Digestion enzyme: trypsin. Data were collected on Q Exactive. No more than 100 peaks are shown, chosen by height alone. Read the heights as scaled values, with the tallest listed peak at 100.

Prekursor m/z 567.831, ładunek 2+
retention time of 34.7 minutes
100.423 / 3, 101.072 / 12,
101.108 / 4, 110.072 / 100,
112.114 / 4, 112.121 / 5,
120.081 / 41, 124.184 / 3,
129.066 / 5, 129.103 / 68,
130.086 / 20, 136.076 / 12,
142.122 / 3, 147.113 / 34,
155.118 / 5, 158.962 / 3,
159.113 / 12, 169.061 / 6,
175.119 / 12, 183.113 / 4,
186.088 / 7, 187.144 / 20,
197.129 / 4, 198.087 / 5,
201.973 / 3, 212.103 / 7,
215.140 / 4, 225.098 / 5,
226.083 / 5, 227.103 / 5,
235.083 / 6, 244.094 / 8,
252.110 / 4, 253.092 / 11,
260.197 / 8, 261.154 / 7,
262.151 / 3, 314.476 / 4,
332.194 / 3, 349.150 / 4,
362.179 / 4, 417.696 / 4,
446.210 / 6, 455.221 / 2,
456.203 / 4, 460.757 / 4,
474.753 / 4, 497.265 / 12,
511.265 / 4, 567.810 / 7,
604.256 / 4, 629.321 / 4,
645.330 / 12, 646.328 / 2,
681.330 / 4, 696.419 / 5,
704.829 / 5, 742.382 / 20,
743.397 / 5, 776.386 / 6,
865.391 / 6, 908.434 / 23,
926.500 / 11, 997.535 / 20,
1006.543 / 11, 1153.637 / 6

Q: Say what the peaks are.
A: 147.11: y1 +K, 260.20: y2 +I, 1006.54: y9, 629.32: b6, 776.39: b7 +F, 129.10: y1-H2O, 130.09: y1-NH3, 183.11: b2-NH3, 101.11: a1, 120.08: F immonium

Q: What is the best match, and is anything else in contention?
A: KALDNSFVIK
Confidence: firm
Next best: none

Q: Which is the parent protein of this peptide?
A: Electron transfer flavoprotein-quinoneoxidoreductase ydiS (TPE_1241, S6A3N8, Treponema pedis), residues 351 to 360.